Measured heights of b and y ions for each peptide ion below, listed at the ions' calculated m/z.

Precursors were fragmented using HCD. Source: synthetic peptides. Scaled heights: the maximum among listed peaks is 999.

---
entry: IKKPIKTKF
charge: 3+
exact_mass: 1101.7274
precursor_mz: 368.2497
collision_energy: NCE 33
mass_to_charge: [166.086,242.186,294.181,367.234,370.281,395.229,431.281,467.334,523.324,580.418,636.408,733.461]
intensity: [829,519,549,529,70,330,180,130,689,60,150,999]
label: ["y1+","b2+","y2+","y6++","b3+","y3+","y7++","b4+","y4+","b5+","y5+","y6+"]

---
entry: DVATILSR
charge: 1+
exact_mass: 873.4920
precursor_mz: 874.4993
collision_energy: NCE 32
mass_to_charge: [175.119,215.103,262.151,286.140,375.235,387.187,500.271,613.356,759.472]
intensity: [410,100,60,180,60,460,170,90,999]
label: ["y1+","b2+","y2+","b3+","y3+","b4+","b5+","b6+","y7+"]

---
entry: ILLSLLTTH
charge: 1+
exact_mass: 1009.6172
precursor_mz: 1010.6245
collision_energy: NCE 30
mass_to_charge: [156.077,227.175,257.124,340.259,358.172,427.292,471.256,540.376,653.460,671.372]
intensity: [709,440,470,420,999,769,500,759,270,290]
label: ["y1+","b2+","y2+","b3+","y3+","b4+","y4+","b5+","b6+","y6+"]

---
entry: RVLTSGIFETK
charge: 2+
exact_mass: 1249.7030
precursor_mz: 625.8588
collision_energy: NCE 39
mass_to_charge: [147.113,248.160,256.177,364.227,369.261,377.203,470.309,524.271,557.341,614.362,727.446,874.515,882.457,1003.557,1104.605]
intensity: [720,639,23,12,46,70,35,93,46,848,999,395,12,465,58]
label: ["y1+","y2+","b2+","b7++","b3+","y3+","b4+","y4+","b5+","b6+","b7+","b8+","y8+","b9+","b10+"]

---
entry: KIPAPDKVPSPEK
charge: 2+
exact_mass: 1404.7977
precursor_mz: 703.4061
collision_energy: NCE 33
mass_to_charge: [147.113,242.186,276.155,339.239,373.208,392.732,410.276,450.245,460.240,498.772,534.290,557.293,582.817,639.359,656.361,784.456,849.519,899.483,996.536,1033.604,1067.573,1164.626]
intensity: [130,156,52,13,272,13,26,26,52,999,156,701,960,104,130,143,26,65,610,26,91,597]
label: ["y1+","b2+","y2+","b3+","y3+","y7++","b4+","y8++","y4+","y9++","y10++","y5+","y11++","y12++","y6+","y7+","b8+","y8+","y9+","b10+","y10+","y11+"]

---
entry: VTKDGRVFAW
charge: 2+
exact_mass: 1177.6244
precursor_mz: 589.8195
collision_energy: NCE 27
mass_to_charge: [201.123,205.097,276.134,329.218,423.203,444.245,452.256,487.775,489.761,540.285,657.368,678.372,735.394,756.436,850.421,903.505,974.542,978.516,1079.563]
intensity: [310,440,200,20,20,70,100,310,999,899,40,20,260,50,749,160,340,589,110]
label: ["b2+","y1+","y2+","b3+","y3+","b4+","b8++","b9++","y8++","y9++","b6+","y5+","y6+","b7+","y7+","b8+","b9+","y8+","y9+"]